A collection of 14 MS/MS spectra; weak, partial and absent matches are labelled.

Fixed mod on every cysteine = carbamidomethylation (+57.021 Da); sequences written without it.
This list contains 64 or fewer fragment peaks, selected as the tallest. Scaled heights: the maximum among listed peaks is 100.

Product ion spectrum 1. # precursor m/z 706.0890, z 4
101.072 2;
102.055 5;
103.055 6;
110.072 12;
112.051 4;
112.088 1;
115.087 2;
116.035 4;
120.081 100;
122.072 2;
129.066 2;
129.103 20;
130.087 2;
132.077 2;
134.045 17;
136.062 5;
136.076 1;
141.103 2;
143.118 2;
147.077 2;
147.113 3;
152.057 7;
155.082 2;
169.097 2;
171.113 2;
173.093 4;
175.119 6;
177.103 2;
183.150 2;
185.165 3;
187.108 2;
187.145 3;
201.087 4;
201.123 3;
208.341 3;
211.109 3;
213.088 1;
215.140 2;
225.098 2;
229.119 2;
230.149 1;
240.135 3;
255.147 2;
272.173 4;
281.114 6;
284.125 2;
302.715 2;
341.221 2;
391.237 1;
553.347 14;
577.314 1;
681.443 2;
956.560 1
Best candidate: SSIHQQQQHNGGPTS(+79.97)PTSSTKPALPR, very weak, 35% / S(+79.97)SIHQQQQHNGGPTSPTSSTKPALPR, very weak, 5% / SSIHQQQQHNGGPT(+79.97)SPTSSTKPALPR, very weak, 5%
The doubt is over which residue is modified.
Explained peaks for the leading candidate:
  175.119 y1
  272.173 y2
  553.347 y5
  681.443 y6
  341.221 y6++
  956.560 y9
  255.147 y2-NH3
  147.077 a2
  101.072 immonium Q
  110.072 immonium H
  112.088 immonium R-NH3

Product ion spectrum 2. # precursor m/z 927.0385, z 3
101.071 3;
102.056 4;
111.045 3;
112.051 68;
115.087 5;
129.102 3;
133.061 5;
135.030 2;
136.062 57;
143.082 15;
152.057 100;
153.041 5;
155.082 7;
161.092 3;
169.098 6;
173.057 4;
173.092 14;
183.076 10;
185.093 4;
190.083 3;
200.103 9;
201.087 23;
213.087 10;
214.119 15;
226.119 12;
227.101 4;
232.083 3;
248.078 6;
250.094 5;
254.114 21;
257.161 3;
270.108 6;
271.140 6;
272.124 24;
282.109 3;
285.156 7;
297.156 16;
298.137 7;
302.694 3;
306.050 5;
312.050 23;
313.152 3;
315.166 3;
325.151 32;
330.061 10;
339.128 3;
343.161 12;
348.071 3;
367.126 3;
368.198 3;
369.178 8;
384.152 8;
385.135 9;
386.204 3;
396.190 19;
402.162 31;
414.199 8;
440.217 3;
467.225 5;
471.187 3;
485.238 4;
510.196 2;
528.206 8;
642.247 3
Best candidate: EAAAAAQAGT(+79.97)PTTSHSHQEINGS(+79.97)PDGN, very weak, 30% / EAAAAAQAGTPTTSHS(+79.97)HQEINGS(+79.97)PDGN, very weak, 15% / EAAAAAQAGTPTTS(+79.97)HSHQEINGS(+79.97)PDGN, very weak, 15% / EAAAAAQAGTPTT(+79.97)SHSHQEINGS(+79.97)PDGN, very weak, 10%
The doubt is over which residue is modified.
Explained peaks for the leading candidate:
  133.061 y1
  190.083 y2
  402.162 y4
  201.087 b2
  272.124 b3
  343.161 b4
  414.199 b5
  485.238 b6
  173.057 y2-NH3
  384.152 y4-H2O
  385.135 y4-NH3
  471.187 y5-H3PO4
  528.206 y6-H3PO4
  642.247 y7-H3PO4
  183.076 b2-H2O
  254.114 b3-H2O
  325.151 b4-H2O
  396.190 b5-H2O
  467.225 b6-H2O
  102.056 a1
  173.092 a2
  315.166 a4
  386.204 a5
  214.119 int(AAA)
  270.108 int(PDG)
  271.140 int(AAQ)
  285.156 int(ING)
  101.071 immonium Q

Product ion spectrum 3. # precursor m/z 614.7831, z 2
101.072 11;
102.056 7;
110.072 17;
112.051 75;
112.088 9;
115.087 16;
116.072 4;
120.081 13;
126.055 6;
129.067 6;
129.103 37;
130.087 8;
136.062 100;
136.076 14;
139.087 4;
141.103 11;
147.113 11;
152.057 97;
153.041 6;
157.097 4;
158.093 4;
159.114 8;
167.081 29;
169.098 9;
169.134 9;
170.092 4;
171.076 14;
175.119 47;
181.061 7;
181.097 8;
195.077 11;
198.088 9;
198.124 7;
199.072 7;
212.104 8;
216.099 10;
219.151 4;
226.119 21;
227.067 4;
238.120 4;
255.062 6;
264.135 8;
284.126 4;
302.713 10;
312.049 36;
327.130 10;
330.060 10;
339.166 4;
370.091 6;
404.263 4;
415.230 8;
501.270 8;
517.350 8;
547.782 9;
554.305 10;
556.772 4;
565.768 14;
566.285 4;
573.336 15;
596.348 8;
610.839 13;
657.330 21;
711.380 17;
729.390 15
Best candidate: QSSVS(+79.97)SPTSIR, weak, 45% / QSSVSS(+79.97)PTSIR, weak, 40%
The doubt is over which residue is modified.
Explained peaks for the leading candidate:
  175.119 y1
  573.336 y5
  216.099 b2
  158.093 y1-NH3
  729.390 y7-H3PO4
  198.088 b2-H2O
  199.072 b2-NH3
  101.072 a1
  112.088 immonium R-NH3

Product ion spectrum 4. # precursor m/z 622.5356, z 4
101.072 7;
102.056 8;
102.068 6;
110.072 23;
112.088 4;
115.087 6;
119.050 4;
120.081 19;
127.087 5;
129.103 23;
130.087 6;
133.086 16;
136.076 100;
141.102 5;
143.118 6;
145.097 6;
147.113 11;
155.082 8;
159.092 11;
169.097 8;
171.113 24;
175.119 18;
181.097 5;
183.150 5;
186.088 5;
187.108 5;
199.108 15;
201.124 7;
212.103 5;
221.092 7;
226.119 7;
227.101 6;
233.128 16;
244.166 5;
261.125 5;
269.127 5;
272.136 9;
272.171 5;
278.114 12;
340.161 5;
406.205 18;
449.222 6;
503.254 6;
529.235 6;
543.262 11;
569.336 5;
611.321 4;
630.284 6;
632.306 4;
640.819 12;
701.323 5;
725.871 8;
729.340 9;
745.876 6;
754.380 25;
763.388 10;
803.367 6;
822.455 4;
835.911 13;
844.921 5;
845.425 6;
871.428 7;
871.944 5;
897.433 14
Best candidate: TPYGGATAYGGIGSRT(+79.97)PAWHSGSR, weak, 50% / TPYGGATAYGGIGS(+79.97)RTPAWHSGSR, weak, 40%
The doubt is over which residue is modified.
Explained peaks for the leading candidate:
  175.119 y1
  406.205 y4
  543.262 y5
  272.136 y5++
  729.340 y6
  897.433 y8
  449.222 y8++
  803.367 y15++
  199.108 b2
  640.819 y12-H3PO4++
  725.871 y14-H3PO4++
  754.380 y15-H3PO4++
  835.911 y16-H3PO4++
  871.428 y17-H3PO4++
  181.097 b2-H2O
  529.235 b6-H2O
  630.284 b7-H2O
  701.323 b8-H2O
  171.113 a2
  141.102 int(PA-CO)
  169.097 int(PA)
  186.088 int(GGA)
  221.092 int(YG)
  233.128 int(PY-CO)
  261.125 int(PY)
  278.114 int(YGG)
  110.072 immonium H
  112.088 immonium R-NH3
  136.076 immonium Y
  159.092 immonium W

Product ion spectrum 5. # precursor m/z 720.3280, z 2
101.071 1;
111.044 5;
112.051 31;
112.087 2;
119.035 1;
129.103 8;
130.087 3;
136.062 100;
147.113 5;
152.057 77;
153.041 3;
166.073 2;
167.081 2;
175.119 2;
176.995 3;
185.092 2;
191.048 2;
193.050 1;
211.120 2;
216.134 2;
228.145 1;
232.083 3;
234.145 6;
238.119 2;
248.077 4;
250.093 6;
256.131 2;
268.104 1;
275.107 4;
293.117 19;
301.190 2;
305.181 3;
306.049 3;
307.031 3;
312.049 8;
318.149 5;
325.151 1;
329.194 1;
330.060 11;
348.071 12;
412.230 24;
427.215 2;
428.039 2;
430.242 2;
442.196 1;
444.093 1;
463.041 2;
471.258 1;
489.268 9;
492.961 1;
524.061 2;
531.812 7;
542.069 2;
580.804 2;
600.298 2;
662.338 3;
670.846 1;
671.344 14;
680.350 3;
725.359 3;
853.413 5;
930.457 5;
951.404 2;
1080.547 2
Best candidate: RTAT(+79.97)PSEQPSASK, strong, 90% / RTATPS(+79.97)EQPSASK, very weak, 5%
The doubt is over which residue is modified.
Explained peaks for the leading candidate:
  147.113 y1
  234.145 y2
  305.181 y3
  489.268 y5
  930.457 y9
  329.194 b3
  951.404 b8
  129.103 y1-H2O
  130.087 y1-NH3
  216.134 y2-H2O
  471.258 y5-H2O
  600.298 y6-NH3
  412.230 b4-H3PO4
  725.359 b7-H3PO4
  853.413 b8-H3PO4
  427.215 b8-H3PO4++
  671.344 prec-H3PO4++
  101.071 immonium Q
  112.087 immonium R-NH3

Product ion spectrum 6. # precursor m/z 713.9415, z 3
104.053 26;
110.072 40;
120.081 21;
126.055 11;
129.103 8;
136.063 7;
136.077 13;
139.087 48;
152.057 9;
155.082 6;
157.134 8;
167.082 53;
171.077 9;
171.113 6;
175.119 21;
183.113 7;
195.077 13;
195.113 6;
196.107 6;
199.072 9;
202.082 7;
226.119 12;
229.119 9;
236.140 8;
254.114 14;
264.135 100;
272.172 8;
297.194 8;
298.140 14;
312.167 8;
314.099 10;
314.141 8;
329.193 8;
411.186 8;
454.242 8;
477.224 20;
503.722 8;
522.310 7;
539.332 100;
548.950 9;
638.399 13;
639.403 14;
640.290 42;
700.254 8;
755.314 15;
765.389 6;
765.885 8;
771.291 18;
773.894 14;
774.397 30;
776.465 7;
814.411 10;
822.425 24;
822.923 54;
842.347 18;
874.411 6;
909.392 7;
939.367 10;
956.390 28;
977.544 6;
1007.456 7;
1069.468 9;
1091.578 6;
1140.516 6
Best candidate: S(+79.97)EDGSGGQAMALNSDYGNMR, strong, 85% / SEDGS(+79.97)GGQAMALNSDYGNMR, very weak, 10%
The doubt is over which residue is modified.
Explained peaks for the leading candidate:
  175.119 y1
  477.224 y4
  640.290 y5
  755.314 y6
  842.347 y7
  956.390 y8
  1069.468 y9
  1140.516 y10
  939.367 y8-NH3
  199.072 b2-H3PO4
  314.099 b3-H3PO4
  700.254 b8-H3PO4
  771.291 b9-H3PO4
  202.082 int(GSG)
  104.053 immonium M
  136.077 immonium Y

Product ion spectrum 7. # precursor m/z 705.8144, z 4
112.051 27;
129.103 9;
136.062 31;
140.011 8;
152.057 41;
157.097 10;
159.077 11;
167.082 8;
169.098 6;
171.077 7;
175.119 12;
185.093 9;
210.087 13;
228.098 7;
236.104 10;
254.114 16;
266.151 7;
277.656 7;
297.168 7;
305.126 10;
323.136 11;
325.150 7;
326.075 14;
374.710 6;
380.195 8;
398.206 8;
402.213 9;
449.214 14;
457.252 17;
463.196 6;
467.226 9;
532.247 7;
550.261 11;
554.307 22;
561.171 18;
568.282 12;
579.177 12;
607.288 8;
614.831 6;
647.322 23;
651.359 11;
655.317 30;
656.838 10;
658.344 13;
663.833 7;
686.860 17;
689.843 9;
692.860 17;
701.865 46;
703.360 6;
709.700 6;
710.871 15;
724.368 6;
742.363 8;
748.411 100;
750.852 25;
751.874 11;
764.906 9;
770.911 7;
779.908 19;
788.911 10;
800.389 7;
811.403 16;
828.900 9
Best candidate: ASS(+79.97)PSSPPAGGSTGVSSARPSS(+79.97)PPPPGGAR, weak, 60% / ASS(+79.97)PSSPPAGGSTGVSSARPS(+79.97)SPPPPGGAR, very weak, 15% / ASSPSS(+79.97)PPAGGSTGVSSARPSS(+79.97)PPPPGGAR, very weak, 5%
The doubt is over which residue is modified.
Explained peaks for the leading candidate:
  175.119 y1
  457.252 y5
  554.307 y6
  277.656 y6++
  651.359 y7
  748.411 y8
  374.710 y8++
  750.852 y15++
  800.389 y16++
  828.900 y17++
  159.077 b2
  326.075 b3
  614.831 y13-H3PO4++
  658.344 y14-H3PO4++
  701.865 y15-H3PO4++
  779.908 y17-H3PO4++
  228.098 b3-H3PO4
  325.150 b4-H3PO4
  579.177 b6-H2O
  129.103 int(GV-CO)
  157.097 int(GV)
  167.082 int(PS-H2O)
  169.098 int(PA)
  185.093 int(PS)
  266.151 int(PPA)
  380.195 int(PPAGG)
  402.213 int(SSAR)
  467.226 int(PPAGGS)

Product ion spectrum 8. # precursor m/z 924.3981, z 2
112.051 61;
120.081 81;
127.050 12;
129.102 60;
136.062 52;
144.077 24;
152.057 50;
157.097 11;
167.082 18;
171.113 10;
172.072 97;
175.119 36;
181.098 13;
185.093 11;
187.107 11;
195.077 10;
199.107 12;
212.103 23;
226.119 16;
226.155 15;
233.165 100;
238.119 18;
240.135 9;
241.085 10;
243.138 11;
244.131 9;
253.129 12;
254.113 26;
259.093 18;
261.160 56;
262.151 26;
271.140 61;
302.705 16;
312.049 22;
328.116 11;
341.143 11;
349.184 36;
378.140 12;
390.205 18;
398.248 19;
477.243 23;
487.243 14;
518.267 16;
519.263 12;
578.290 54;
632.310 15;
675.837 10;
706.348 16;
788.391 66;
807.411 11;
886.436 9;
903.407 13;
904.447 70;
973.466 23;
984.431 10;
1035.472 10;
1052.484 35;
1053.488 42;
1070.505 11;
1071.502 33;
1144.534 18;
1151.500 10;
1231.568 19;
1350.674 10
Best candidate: FLEESGNS(+79.97)PTQTQSSR, very strong, 99%
Explained peaks:
  175.119 y1
  262.151 y2
  349.184 y3
  477.243 y4
  578.290 y5
  706.348 y6
  904.447 y8
  261.160 b2
  390.205 b3
  886.436 y8-H2O
  973.466 y9-H3PO4
  487.243 y9-H3PO4++
  1144.534 y11-H3PO4
  1231.568 y12-H3PO4
  233.165 a2
  120.081 immonium F

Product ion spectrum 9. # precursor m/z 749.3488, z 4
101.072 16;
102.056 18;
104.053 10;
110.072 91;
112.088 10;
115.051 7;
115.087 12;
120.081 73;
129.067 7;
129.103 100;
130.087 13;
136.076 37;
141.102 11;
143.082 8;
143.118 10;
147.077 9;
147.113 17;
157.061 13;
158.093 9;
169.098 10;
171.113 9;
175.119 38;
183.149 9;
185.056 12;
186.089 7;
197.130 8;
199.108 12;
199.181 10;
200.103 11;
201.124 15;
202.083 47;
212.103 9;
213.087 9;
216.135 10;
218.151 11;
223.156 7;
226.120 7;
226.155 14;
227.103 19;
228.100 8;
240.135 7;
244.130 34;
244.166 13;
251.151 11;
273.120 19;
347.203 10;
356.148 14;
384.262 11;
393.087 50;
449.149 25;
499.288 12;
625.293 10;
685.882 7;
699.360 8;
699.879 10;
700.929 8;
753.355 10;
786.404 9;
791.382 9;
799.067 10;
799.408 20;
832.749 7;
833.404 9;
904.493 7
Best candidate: SNAQT(+79.97)PSDLRGESPSRHPTEAAVNGHAK, very weak, 35% / SNAQTPSDLRGES(+79.97)PSRHPTEAAVNGHAK, very weak, 20% / SNAQTPS(+79.97)DLRGESPSRHPTEAAVNGHAK, very weak, 5%
The doubt is over which residue is modified.
Explained peaks for the leading candidate:
  147.113 y1
  218.151 y2
  786.404 y15++
  202.083 b2
  273.120 b3
  129.103 y1-H2O
  130.087 y1-NH3
  201.124 y2-NH3
  185.056 b2-NH3
  833.404 b16-H3PO4++
  101.072 immonium Q
  102.056 immonium E
  110.072 immonium H
  112.088 immonium R-NH3

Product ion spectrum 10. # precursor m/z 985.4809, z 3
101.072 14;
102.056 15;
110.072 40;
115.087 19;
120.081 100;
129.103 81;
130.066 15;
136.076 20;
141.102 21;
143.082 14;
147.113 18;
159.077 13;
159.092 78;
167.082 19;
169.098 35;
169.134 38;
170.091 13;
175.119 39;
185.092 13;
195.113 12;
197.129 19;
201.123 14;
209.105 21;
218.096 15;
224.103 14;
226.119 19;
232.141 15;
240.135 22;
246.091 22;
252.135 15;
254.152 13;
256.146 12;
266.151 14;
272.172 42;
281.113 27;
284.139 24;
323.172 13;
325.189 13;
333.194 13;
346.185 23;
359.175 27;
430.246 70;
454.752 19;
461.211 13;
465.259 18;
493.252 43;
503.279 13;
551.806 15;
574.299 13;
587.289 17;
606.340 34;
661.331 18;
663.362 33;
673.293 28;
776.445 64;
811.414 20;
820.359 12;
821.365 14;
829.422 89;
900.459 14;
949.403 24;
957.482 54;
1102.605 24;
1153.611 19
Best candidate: AAAAAHIGLPATSTWGTGS(+79.97)PVGAPASGSPWK, weak, 50% / AAAAAHIGLPATS(+79.97)TWGTGSPVGAPASGSPWK, very weak, 10% / AAAAAHIGLPAT(+79.97)STWGTGSPVGAPASGSPWK, very weak, 10% / AAAAAHIGLPATST(+79.97)WGTGSPVGAPASGSPWK, very weak, 10%
The doubt is over which residue is modified.
Explained peaks for the leading candidate:
  147.113 y1
  333.194 y2
  430.246 y3
  574.299 y5
  661.331 y6
  829.422 y8
  900.459 y9
  957.482 y10
  1153.611 y12
  143.082 b2
  493.252 b6
  606.340 b7
  663.362 b8
  776.445 b9
  129.103 y1-H2O
  811.414 y8-H2O
  115.087 a2
  465.259 a6
  226.119 int(GAP)
  240.135 int(APA)
  254.152 int(PVG)
  325.189 int(PVGA)
  110.072 immonium H
  159.092 immonium W

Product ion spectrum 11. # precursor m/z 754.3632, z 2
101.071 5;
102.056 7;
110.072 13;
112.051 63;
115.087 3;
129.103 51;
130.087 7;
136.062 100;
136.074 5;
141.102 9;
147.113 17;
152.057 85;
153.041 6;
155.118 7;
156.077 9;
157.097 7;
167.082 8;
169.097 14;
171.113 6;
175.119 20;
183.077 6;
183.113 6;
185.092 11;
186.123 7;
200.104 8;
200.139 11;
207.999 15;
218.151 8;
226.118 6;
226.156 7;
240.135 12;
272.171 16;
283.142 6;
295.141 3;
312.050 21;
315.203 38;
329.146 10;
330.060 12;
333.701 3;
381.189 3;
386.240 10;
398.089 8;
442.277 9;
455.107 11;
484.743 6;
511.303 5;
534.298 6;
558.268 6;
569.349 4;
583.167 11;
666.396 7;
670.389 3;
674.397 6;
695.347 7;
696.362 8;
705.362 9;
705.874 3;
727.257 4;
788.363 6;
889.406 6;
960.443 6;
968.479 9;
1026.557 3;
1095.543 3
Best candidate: KAS(+79.97)DSPANSALAPAK, moderate, 65% / KASDS(+79.97)PANSALAPAK, very weak, 20% / KASDSPANS(+79.97)ALAPAK, very weak, 5%
The doubt is over which residue is modified.
Explained peaks for the leading candidate:
  147.113 y1
  218.151 y2
  315.203 y3
  386.240 y4
  1026.557 y11
  200.139 b2
  129.103 y1-H2O
  130.087 y1-NH3
  183.113 b2-NH3
  1095.543 b12-H3PO4

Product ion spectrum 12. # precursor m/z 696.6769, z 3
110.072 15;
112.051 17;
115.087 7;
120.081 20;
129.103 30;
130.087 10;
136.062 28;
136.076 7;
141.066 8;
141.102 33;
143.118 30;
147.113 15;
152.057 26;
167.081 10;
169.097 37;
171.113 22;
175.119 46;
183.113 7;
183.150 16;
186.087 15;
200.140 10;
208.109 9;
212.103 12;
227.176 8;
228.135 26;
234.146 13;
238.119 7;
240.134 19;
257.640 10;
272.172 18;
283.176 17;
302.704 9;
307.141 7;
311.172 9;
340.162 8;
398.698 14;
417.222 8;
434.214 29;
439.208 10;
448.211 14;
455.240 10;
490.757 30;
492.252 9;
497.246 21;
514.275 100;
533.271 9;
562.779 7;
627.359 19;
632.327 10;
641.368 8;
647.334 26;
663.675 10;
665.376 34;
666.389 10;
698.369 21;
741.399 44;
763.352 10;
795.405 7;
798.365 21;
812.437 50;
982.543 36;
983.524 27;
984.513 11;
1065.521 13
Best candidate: APATTESAS(+79.97)PIGIANLPNQR, moderate, 75% / APATTES(+79.97)ASPIGIANLPNQR, very weak, 15% / APATT(+79.97)ESASPIGIANLPNQR, very weak, 5%
The doubt is over which residue is modified.
Explained peaks for the leading candidate:
  175.119 y1
  417.222 y3
  514.275 y4
  257.640 y4++
  627.359 y5
  741.399 y6
  812.437 y7
  982.543 y9
  169.097 b2
  240.134 b3
  497.246 y4-NH3
  795.405 y7-NH3
  798.365 b9-H3PO4
  1065.521 b12-H3PO4
  141.102 a2
  340.162 int(PNQ)

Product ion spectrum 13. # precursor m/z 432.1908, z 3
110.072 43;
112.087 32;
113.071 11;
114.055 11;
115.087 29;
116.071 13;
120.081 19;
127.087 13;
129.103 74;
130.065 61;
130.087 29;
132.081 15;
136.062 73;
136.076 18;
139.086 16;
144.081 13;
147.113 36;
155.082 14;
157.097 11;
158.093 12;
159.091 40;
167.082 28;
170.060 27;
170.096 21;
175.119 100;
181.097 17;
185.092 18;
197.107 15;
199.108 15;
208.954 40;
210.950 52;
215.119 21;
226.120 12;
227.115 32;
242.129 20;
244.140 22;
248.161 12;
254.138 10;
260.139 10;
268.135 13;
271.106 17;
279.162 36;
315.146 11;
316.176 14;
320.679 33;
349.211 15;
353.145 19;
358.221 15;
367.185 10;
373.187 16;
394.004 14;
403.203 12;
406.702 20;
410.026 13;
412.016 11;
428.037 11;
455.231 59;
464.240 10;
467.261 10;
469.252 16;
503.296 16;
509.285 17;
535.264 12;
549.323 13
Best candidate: WTPGDT(+79.97)PERR, strong, 85% / WT(+79.97)PGDTPERR, very weak, 10%
The doubt is over which residue is modified.
Explained peaks for the leading candidate:
  175.119 y1
  279.162 y4++
  158.093 y1-NH3
  320.679 y5-H3PO4++
  406.702 y7-H3PO4++
  455.231 y8-H3PO4++
  260.139 a2
  112.087 immonium R-NH3
  159.091 immonium W

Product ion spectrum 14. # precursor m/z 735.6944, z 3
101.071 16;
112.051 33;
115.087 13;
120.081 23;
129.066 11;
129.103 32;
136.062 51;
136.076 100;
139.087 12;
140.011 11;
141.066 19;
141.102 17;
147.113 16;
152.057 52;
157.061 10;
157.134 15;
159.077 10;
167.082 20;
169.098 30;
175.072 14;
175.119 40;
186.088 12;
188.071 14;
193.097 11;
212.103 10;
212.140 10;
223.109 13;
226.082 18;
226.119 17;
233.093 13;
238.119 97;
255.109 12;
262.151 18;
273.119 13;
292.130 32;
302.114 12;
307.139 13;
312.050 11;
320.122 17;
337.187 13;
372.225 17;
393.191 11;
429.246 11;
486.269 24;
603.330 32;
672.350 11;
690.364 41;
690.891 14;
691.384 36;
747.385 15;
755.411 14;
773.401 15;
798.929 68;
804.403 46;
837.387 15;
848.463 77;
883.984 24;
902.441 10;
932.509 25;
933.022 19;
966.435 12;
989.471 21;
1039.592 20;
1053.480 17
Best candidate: SSS(+79.97)PAVSEQGRPAPINTTLGR, moderate, 80% / S(+79.97)SSPAVSEQGRPAPINTTLGR, very weak, 5% / SS(+79.97)SPAVSEQGRPAPINTTLGR, very weak, 5%
The doubt is over which residue is modified.
Explained peaks for the leading candidate:
  175.119 y1
  1039.592 y10
  690.891 y13++
  755.411 y14++
  798.929 y15++
  848.463 y16++
  883.984 y17++
  932.509 y18++
  175.072 b2
  429.246 y4-NH3
  157.061 b2-H2O
  101.071 immonium Q

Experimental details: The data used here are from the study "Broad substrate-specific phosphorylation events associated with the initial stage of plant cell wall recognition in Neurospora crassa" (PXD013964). Organism(s): Neurospora crassa. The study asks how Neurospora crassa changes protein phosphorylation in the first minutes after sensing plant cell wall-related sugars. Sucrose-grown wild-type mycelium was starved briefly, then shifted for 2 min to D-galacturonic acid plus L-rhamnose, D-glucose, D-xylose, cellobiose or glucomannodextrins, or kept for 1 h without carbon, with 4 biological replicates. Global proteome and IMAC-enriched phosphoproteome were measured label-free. Digest: trypsin. Which instrument? Q Exactive.